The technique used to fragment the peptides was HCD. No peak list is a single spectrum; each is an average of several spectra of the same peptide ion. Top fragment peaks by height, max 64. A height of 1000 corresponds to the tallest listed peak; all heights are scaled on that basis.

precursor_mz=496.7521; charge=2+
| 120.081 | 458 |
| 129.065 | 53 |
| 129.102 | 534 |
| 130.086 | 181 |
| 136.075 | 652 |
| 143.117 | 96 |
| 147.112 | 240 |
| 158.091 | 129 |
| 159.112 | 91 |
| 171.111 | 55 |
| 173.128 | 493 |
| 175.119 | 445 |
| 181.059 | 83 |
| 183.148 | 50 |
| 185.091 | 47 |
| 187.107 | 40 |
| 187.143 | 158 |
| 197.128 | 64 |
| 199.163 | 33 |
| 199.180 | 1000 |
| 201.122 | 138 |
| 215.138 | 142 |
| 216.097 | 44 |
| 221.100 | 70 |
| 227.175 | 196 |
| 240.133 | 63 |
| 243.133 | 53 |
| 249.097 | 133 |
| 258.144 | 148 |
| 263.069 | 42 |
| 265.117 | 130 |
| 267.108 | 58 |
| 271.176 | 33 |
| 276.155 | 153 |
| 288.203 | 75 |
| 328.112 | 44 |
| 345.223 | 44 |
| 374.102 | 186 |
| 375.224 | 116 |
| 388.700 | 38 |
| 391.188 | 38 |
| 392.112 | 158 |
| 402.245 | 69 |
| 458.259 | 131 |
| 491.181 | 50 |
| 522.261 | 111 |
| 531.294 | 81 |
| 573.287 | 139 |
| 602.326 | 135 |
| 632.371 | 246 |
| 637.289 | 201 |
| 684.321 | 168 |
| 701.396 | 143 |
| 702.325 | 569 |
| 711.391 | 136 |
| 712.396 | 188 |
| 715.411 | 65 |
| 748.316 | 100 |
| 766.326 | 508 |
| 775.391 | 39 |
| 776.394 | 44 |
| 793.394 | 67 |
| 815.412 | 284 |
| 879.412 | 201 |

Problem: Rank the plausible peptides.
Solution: LLEDM(ox)VEK
Confidence in the match: 99%

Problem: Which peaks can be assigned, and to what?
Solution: y1-H2O (129.10); y1-NH3 (130.09); y1 (147.11); a2 (199.18); b2 (227.18); y2-H2O (258.14); y2 (276.16); internal-EDM(ox)-H2O (374.10); y3 (375.22); internal-EDM(ox) (392.11); y4-CH4SO (458.26); internal-EDM(ox)V (491.18); y4 (522.26); y5-CH4SO (573.29); y5 (637.29); y6-CH4SO (702.33); y6-H2O (748.32); y6 (766.33); y7-CH4SO (815.41); y7 (879.41)

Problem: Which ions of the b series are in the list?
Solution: b2.

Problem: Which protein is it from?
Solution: Mammaglobin-B (SCGB2A1, O75556), residues 24 to 31.